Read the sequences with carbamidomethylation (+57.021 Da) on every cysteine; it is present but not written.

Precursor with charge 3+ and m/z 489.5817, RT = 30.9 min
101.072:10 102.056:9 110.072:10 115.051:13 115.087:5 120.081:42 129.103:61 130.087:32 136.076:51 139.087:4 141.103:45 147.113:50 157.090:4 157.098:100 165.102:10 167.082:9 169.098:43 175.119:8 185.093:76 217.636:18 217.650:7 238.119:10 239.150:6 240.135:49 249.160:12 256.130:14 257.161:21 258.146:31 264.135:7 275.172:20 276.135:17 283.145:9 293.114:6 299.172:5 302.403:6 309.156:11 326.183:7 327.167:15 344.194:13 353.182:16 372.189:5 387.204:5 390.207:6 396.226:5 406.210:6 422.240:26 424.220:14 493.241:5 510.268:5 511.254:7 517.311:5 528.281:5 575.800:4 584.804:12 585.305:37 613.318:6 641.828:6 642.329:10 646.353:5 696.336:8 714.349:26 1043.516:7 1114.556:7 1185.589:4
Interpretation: PSPAASK[+114.0429]EYFQK, very high, 99%
Mods: a diglycine remnant of ubiquitin on K7
Elemental formula: C66H99N17O21
Error: +2.1 ppm
Explained intensity: 82%
Bond coverage: 10 of 11
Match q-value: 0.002
Precursor neutral mass: 1465.723 Da
Residues whose order the peaks leave open: P1-S2
Annotated peaks: immonium Q at 101.072; immonium E at 102.056; immonium F at 120.081; y1-H2O+ at 129.103; y1-NH3+ at 130.087; immonium Y at 136.076; int(PA-CO) at 141.103; y1+ at 147.113; a2+ at 157.098; b2-H2O+ at 167.082; int(PA) at 169.098; b2+ at 185.093; int(SPA-H2O) at 238.119; int(PAA) at 240.135; int(SPA) at 256.130; y2-H2O+ at 257.161; y2-NH3+ at 258.146; b3-H2O+ at 264.135; y2+ at 275.172; int(FQ) at 276.135; int(EY) at 293.114; int(SPAA) at 327.167; int(K[+114.0429]E-CO) at 344.194; b4+ at 353.182; int(K[+114.0429]E) at 372.189; a5+ at 396.226; b5-H2O+ at 406.210; y3+ at 422.240; b5+ at 424.220; b6-H2O+ at 493.241; b6+ at 511.254; y4+ at 585.305; y10++ at 641.828; y5-H2O+ at 696.336; y5+ at 714.349; y7+ at 1043.516; y8+ at 1114.556; y9+ at 1185.589

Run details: The sample derives from Homo sapiens. The study develops a data-independent acquisition workflow for antibody-enriched diGly (ubiquitin remnant) peptides and applies it to TNF signaling and the circadian ubiquitinome in human cell lines. Protein cleavage by trypsin. Precursors were fragmented using HCD; instrument: Q Exactive.